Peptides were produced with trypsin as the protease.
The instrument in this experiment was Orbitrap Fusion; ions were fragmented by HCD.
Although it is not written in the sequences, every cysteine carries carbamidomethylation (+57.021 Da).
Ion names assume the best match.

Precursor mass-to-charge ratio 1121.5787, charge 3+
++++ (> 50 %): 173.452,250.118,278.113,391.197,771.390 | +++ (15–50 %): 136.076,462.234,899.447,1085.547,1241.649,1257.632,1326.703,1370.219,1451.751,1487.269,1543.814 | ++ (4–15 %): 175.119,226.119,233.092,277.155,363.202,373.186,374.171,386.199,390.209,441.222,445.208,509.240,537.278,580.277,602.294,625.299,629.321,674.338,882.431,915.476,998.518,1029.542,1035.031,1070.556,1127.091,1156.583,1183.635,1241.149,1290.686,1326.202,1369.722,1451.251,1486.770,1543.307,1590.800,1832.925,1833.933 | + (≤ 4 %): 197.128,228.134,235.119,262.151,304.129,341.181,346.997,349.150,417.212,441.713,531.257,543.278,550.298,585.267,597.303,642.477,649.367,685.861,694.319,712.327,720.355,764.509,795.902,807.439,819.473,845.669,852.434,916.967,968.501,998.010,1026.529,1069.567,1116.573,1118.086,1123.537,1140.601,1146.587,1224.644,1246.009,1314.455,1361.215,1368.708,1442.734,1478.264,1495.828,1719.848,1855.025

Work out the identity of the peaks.
y1 (175.12) | y2 (262.15) | y3 (390.21) | y4 (537.28) | y5 (674.34) | y6 (771.39) | y6(2+) (386.20) | y7 (899.45) | y8 (998.52) | y9 (1085.55) | y9(2+) (543.28) | y10 (1156.58) | y11 (1257.63) | y11(2+) (629.32) | y12(2+) (685.86) | y14 (1590.80) | y14(2+) (795.90) | y15 (1719.85) | y16 (1832.93) | y16(2+) (916.97) | y18(2+) (1035.03) | y19(2+) (1070.56) | y20(2+) (1127.09) | y21(2+) (1183.64) | y22(2+) (1241.15) | y23(2+) (1290.69) | y24(2+) (1326.20) | y25(2+) (1369.72) | y26(2+) (1451.25) | y27(2+) (1486.77) | y28(2+) (1543.31) | b2 (278.11) | b3 (391.20) | b4 (462.23) | b5 (625.30) | b6 (712.33) | b8 (882.43) | b17(2+) (915.48) | b27(2+) (1487.27) | y7-18(2+) (441.22) | y7-17(2+) (441.71) | y20-18(2+) (1118.09) | y25-17(2+) (1361.22) | y26-17(2+) (1442.73) | b3-18 (373.19) | b3-17 (374.17) | b4-17 (445.21) | b6-18 (694.32) | b27-18(2+) (1478.26) | a2 (250.12) | a3 (363.20) | a5 (597.30) | internal QP (226.12) | internal VQ (228.13) | internal PH (235.12) | internal YL (277.16) | imm Y (136.08) | y22(2+) iso1 (1241.65) | y24(2+) iso1 (1326.70) | y25(2+) iso1 (1370.22) | y26(2+) iso1 (1451.75) | y28(2+) iso1 (1543.81) | y16 iso1 (1833.93)

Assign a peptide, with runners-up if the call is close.
NYLAYSAVDIIAHVIEGYLTASVQPHFQSR (near certain, 99%)

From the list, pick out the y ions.
y1, y2, y3, y4, y5, y6, y7, y8, y9, y10, y11, y12, y14, y15, y16, y18, y19, y20, y21, y22, y23, y24, y25, y26, y27 and y28.

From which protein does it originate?
NADH-dependent alcohol dehydrogenase (CFH80_09025, A0A2D3W976, Sulfurospirillum cavolei), residues 187 to 216 (shared; other genes: 1).

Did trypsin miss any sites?
Missed sites: 0.

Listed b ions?
b2, b3, b4, b5, b6, b8, b17 and b27.